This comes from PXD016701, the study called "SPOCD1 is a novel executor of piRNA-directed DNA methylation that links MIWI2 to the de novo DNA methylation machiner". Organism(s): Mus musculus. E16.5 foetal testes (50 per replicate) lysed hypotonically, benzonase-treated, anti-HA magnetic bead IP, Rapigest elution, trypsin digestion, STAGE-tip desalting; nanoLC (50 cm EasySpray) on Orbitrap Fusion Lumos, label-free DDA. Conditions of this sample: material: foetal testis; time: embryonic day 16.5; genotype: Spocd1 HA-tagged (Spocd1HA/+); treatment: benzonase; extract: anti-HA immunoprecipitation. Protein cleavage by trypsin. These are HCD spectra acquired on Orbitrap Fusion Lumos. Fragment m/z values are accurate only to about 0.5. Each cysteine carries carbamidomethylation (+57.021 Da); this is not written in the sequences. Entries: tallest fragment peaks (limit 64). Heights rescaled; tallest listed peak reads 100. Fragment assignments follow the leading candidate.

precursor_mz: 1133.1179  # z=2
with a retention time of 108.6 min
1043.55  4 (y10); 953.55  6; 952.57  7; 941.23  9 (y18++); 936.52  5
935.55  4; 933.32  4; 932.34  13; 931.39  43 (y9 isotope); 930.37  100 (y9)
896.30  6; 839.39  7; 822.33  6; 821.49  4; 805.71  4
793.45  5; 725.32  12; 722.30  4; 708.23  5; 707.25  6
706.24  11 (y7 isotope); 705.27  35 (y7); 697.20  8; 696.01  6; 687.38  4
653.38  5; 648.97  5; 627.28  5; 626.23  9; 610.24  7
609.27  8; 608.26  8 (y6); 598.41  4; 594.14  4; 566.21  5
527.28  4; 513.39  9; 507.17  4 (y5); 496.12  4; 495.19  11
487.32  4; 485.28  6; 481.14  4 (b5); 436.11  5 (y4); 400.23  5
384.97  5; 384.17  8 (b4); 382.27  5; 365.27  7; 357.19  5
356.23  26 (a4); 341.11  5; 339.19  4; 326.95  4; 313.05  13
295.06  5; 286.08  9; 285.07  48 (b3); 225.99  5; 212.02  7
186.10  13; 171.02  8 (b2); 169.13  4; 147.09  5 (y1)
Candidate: VANVPNTSLLVNIPQPTAASMK 0.99
Mods: none | Monoisotopic mass: 2264.2199 Da | Error: +0.6 ppm | Matched intensity: 51% | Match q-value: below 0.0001 | Organism: Mus musculus | Precursor neutral mass: 2264.221 Da | Residues whose order the peaks leave open: V1-A2, N6-N12, P14-Q15, A19-M21